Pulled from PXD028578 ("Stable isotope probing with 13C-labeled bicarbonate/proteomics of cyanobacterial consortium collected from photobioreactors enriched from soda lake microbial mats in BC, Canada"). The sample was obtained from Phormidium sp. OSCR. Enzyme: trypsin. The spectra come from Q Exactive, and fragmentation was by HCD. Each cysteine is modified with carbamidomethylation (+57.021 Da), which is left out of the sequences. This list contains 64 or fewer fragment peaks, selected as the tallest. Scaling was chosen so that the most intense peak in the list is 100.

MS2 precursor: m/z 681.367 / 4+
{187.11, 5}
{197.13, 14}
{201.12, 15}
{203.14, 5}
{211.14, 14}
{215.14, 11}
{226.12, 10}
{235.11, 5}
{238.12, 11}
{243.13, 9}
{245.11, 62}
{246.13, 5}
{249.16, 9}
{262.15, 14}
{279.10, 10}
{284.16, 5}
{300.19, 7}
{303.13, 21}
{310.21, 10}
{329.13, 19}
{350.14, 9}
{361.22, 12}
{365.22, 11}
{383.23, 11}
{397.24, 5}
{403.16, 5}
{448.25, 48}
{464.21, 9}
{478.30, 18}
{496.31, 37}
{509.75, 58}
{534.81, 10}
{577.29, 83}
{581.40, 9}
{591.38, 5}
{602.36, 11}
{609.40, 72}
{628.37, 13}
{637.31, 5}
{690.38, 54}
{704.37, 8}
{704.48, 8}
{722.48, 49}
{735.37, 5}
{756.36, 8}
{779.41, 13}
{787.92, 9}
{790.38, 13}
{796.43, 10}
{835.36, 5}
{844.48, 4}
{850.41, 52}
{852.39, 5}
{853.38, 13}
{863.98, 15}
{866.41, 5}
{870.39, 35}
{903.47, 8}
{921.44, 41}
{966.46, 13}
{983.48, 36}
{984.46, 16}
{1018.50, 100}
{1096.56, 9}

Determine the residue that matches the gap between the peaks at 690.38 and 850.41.
A difference of 160.03 is observed; it matches cysteine (C) with carbamidomethylation, residue mass 160.03.

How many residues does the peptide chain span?
The peptide is 25 residues long.

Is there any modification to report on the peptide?
None to report.

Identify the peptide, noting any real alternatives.
IPVSVLIPAKNEESNLPACLESVSR (confidence 99%)

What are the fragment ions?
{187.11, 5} [int VS]
{197.13, 14} [int PV]
{201.12, 15} [?]
{203.14, 5} [?]
{211.14, 14} [b2]
{215.14, 11} [int LE-CO]
{226.12, 10} [?]
{235.11, 5} [?]
{238.12, 11} [?]
{243.13, 9} [int LE]
{245.11, 62} [?]
{246.13, 5} [?]
{249.16, 9} [?]
{262.15, 14} [y2]
{279.10, 10} [?]
{284.16, 5} [int PVS]
{300.19, 7} [int SVL]
{303.13, 21} [?]
{310.21, 10} [b3]
{329.13, 19} [int PAC]
{350.14, 9} [?]
{361.22, 12} [y3]
{365.22, 11} [?]
{383.23, 11} [int PVSV]
{397.24, 5} [b4]
{403.16, 5} [int CLE]
{448.25, 48} [y4]
{464.21, 9} [?]
{478.30, 18} [b5-H2O]
{496.31, 37} [b5]
{509.75, 58} [y9++]
{534.81, 10} [?]
{577.29, 83} [y5]
{581.40, 9} [a6]
{591.38, 5} [b6-H2O]
{602.36, 11} [?]
{609.40, 72} [b6]
{628.37, 13} [?]
{637.31, 5} [?]
{690.38, 54} [y6]
{704.37, 8} [?]
{704.48, 8} [?]
{722.48, 49} [b7]
{735.37, 5} [?]
{756.36, 8} [?]
{779.41, 13} [?]
{787.92, 9} [b15-NH3++]
{790.38, 13} [?]
{796.43, 10} [b15++]
{835.36, 5} [?]
{844.48, 4} [?]
{850.41, 52} [y7]
{852.39, 5} [?]
{853.38, 13} [?]
{863.98, 15} [?]
{866.41, 5} [?]
{870.39, 35} [?]
{903.47, 8} [?]
{921.44, 41} [y8]
{966.46, 13} [?]
{983.48, 36} [?]
{984.46, 16} [?]
{1018.50, 100} [y9]
{1096.56, 9} [?]